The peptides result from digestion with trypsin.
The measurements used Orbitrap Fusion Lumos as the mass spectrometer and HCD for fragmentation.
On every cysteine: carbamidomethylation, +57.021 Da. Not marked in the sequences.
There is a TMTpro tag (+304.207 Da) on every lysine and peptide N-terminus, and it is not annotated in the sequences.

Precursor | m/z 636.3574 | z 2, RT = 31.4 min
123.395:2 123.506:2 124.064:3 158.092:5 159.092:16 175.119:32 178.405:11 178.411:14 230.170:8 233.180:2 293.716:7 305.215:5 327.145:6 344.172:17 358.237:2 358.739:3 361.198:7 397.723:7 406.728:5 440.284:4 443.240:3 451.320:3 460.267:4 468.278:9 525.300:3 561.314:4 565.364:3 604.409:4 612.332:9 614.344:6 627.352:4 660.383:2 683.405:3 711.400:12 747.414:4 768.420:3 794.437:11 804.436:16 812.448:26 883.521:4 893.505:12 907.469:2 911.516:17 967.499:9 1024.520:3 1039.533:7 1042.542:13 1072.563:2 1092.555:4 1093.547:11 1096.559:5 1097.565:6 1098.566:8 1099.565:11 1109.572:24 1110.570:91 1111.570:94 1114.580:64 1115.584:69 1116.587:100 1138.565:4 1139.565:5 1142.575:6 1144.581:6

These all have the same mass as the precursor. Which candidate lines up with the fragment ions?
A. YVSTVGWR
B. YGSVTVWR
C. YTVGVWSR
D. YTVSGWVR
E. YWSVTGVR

B fits best.

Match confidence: 99%
Identified fragments: 158.092 = y1-NH3 | 159.092 = Imm-W | 175.119 = y1 | 305.215 = cleaved tag | 344.172 = y2-NH3 | 361.198 = y2 | 440.284 = a1 | 443.240 = y3-NH3 | 460.267 = y3 | 468.278 = b1 | 525.300 = b2 | 561.314 = y4 | 612.332 = b3 | 627.352 = precursor-H2O++ | 660.383 = y5 | 683.405 = a4 | 711.400 = b4 | 747.414 = y6 | 794.437 = b5-H2O | 804.436 = y7 | 812.448 = b5 | 883.521 = a6 | 893.505 = b6-H2O | 911.516 = b6